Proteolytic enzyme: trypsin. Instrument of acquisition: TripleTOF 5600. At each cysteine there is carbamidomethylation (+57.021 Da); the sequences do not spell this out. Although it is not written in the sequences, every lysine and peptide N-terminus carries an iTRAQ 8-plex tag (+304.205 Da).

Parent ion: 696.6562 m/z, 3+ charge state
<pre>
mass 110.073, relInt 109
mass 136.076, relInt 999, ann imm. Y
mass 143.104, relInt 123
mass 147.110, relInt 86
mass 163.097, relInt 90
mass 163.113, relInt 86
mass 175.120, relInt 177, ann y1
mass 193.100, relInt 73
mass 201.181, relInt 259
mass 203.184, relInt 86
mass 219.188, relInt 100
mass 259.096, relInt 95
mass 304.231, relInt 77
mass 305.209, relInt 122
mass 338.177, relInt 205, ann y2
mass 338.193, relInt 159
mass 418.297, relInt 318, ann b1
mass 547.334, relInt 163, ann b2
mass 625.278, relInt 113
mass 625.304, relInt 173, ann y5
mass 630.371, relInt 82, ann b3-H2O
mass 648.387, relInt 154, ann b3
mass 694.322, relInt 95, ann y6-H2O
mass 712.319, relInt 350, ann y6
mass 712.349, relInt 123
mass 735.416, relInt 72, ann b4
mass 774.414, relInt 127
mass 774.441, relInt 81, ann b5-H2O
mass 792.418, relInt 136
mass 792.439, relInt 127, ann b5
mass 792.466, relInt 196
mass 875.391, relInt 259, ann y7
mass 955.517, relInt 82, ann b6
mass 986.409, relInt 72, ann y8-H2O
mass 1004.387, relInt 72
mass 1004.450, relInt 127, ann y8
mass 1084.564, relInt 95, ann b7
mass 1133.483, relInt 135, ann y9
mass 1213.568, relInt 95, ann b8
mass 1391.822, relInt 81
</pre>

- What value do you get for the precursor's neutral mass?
  It is 2086.947 Da, since (m/z − 1.00728) × 3 gives that value.

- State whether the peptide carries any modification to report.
  No reportable modification.

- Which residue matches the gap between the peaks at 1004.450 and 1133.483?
  The gap comes to 129.033. The residue that fits is glutamate (E), residue mass 129.043.

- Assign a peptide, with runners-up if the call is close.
  LETSGYEEYSGTEYR
Confidence: 99%
Runners-up: none

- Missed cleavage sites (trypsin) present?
  Count: 0.

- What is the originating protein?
  DUF5110 domain-containing protein (Ahy_Scaffold1g107315, A0A444WVB5), residues 842 to 856.